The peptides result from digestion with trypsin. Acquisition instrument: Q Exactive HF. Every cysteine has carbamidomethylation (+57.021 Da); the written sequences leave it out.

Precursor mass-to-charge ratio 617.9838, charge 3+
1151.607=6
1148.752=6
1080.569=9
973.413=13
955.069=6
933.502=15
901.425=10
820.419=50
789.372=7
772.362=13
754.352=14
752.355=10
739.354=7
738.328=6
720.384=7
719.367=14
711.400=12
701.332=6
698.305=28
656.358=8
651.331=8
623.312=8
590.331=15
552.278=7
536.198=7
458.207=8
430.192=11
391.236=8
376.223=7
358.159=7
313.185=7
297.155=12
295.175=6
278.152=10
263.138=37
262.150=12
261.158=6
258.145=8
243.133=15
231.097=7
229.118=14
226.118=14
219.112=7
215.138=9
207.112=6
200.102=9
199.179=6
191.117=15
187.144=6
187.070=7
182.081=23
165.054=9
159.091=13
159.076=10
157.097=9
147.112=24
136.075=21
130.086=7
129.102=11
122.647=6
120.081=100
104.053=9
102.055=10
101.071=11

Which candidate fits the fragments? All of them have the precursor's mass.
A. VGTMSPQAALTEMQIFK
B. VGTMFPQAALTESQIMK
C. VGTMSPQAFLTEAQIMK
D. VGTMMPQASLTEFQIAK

Answer C: VGTMSPQAFLTEAQIMK. Matching the b and y ions to the spectrum gives 7 for A, 5 for B, 13 for C and 3 for D.

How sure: 0.99
Fragment ions:
* 147.11 = y1+
* 278.15 = y2+
* 391.24 = y3+
* 590.33 = y5+
* 719.37 = y6+
* 820.42 = y7+
* 933.50 = y8+
* 1080.57 = y9+
* 1151.61 = y10+
* 157.10 = b2+
* 258.15 = b3+
* 701.33 = b7+
* 772.36 = b8+
* 130.09 = y1-NH3+
* 458.21 = b5-H2O+
* 754.35 = b8-H2O+
* 901.43 = b9-H2O+
* 129.10 = a2+
* 159.08 = int. GT
* 187.14 = int. LT-CO
* 191.12 = int. AF-CO
* 200.10 = int. QA
* 215.14 = int. LT
* 219.11 = int. AF
* 226.12 = int. PQ
* 231.10 = int. TE
* 261.16 = int. FL
* 297.16 = int. PQA
* 313.19 = int. AQI
* 430.19 = int. TEAQ
* 101.07 = immonium Q
* 102.06 = immonium E
* 104.05 = immonium M
* 120.08 = immonium F